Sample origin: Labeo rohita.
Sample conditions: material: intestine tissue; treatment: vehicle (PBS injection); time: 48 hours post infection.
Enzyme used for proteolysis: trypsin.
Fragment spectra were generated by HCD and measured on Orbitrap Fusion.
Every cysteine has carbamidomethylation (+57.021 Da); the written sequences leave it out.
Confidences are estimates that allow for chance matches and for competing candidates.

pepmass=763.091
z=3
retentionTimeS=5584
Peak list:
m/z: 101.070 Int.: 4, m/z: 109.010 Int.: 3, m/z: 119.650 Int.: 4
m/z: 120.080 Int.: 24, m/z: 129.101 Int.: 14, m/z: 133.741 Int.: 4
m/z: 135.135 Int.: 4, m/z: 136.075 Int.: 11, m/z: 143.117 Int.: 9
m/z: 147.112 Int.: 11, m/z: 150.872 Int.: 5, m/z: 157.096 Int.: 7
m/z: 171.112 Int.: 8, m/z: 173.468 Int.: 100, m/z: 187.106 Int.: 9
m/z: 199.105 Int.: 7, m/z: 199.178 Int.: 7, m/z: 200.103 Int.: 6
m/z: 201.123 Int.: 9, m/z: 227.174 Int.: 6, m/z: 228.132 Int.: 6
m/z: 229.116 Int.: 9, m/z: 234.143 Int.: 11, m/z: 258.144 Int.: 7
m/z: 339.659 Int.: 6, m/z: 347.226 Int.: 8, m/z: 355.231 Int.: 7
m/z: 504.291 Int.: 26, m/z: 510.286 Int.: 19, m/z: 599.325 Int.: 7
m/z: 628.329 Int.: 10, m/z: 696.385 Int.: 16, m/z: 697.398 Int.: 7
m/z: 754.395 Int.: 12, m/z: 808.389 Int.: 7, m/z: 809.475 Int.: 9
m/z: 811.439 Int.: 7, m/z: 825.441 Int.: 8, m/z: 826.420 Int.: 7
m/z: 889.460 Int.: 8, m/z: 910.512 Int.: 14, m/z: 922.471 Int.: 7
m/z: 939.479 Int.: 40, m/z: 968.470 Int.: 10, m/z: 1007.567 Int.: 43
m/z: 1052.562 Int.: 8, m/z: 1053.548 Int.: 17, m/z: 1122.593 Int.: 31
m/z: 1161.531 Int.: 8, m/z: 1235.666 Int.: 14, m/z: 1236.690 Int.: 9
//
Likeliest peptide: LLQAQEAAGGIIDPTLSVYLSK
Est. probability: 0.99
Runners-up: none close
PTMs: none
Chemical formula: C103H171N25O33
Calculated monoisotopic mass: 2286.2471 Da
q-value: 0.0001
Neutral mass: 2286.251 Da
Stretches of unproven order: A4-A7, S17-V18
Annotation:
- 101.070: imm(Q)
- 129.101: y1-H2O
- 136.075: imm(Y)
- 143.117: internal GI-CO
- 147.112: y1
- 171.112: internal GI
- 187.106: internal SV
- 199.105: internal PT
- 199.178: a2
- 200.103: internal QA
- 201.123: internal LS
- 227.174: b2
- 228.132: internal GGI
- 229.116: internal ID
- 234.143: y2
- 347.226: y3
- 355.231: b3
- 504.291: y9++
- 510.286: y4
- 696.385: y6
- 754.395: b7
- 809.475: y7
- 825.441: b8
- 910.512: y8
- 939.479: b10
- 1007.567: y9
- 1052.562: b11
- 1122.593: y10
- 1235.666: y11